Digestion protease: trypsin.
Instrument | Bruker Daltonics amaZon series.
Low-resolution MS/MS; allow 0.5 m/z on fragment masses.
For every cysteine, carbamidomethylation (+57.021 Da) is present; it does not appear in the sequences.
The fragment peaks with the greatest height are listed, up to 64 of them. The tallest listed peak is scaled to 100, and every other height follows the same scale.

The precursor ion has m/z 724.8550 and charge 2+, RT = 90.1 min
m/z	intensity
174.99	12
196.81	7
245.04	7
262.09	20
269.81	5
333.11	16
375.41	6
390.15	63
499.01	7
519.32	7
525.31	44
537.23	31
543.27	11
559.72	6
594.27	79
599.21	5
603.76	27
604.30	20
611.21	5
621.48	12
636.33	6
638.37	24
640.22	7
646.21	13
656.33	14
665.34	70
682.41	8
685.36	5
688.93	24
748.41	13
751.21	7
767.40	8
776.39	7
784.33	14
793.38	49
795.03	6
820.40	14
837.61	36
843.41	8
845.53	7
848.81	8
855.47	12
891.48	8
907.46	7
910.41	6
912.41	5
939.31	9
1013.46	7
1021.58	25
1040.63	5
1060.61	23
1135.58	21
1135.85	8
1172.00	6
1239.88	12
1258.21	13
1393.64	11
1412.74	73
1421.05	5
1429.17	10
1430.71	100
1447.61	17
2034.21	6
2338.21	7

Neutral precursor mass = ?
Taking the proton mass 1.00728 off the m/z and then multiplying by 2 gives 1447.695 Da.

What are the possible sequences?
ELANDLQAGFGASR
How sure: 0.99

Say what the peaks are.
174.99 (y1), 262.09 (y2), 333.11 (y3), 390.15 (y4), 537.23 (y5), 594.27 (y6), 665.34 (y7), 793.38 (y8), 1021.58 (y10), 1135.58 (y11), 603.76 (y12++), 543.27 (b5), 656.33 (b6), 784.33 (b7), 855.47 (b8), 912.41 (b9), 245.04 (y2-NH3), 519.32 (y5-H2O), 776.39 (y8-NH3), 525.31 (b5-H2O), 638.37 (b6-H2O), 767.40 (b7-NH3)

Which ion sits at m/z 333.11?
You are looking at y3 at m/z 333.11, which corresponds to the last 3 residues (ASR), charge 1+.

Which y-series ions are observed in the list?
y1, y2, y3, y4, y5, y6, y7, y8, y10, y11 and y12.